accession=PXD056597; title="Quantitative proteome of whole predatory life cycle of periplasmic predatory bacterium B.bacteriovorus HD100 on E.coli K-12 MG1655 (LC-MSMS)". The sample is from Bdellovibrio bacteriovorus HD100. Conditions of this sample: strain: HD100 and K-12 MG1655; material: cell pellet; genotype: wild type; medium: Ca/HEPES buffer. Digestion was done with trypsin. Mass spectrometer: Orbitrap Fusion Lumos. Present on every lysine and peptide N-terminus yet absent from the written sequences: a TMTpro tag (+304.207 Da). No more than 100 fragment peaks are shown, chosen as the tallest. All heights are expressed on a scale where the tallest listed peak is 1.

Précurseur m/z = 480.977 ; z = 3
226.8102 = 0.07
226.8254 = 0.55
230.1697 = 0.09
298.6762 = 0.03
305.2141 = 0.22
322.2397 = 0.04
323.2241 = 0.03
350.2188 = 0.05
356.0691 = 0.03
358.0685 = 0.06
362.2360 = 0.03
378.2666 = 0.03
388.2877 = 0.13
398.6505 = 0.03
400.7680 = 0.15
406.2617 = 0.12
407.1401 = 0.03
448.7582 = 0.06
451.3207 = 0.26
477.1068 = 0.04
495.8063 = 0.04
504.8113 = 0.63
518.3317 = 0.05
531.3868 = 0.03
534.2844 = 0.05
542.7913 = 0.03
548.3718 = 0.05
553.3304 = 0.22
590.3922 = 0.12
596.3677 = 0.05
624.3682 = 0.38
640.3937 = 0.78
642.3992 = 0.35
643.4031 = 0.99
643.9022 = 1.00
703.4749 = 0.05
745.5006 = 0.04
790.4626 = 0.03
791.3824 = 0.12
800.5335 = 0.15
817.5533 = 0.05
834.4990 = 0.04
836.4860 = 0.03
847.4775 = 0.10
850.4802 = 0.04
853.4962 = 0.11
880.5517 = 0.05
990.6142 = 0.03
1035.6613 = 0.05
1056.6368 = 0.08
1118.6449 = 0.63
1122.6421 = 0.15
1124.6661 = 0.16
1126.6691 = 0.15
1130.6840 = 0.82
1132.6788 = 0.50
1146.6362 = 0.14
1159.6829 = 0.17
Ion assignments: 451.3207 y1 +K, 817.5533 y4 +PLR, 1035.6613 y6 +FA, 518.3317 y6++, 406.2617 b1 +T, 553.3304 b2 +F, 624.3682 b3 +A, 834.4990 b5 +PL, 990.6142 b6 +R, 495.8063 b6++, 590.3922 y2-NH3, 703.4749 y3-NH3, 800.5335 y4-NH3, 400.7680 y4-NH3++, 378.2666 a1, 596.3677 a3, 305.2141 whole tag
ID: TFAPLRK (prob. 95%)
Formula: C55[13C]14H115N13[15N]4O15
Bond coverage: 5 of 6
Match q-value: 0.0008
Protein: Flagellar biosynthetic protein FliP (fliP, Q6MI49)
Species: Bdellovibrio bacteriovorus
Neutral mass: 1439.909 Da
Stretches of unproven order: P4-L5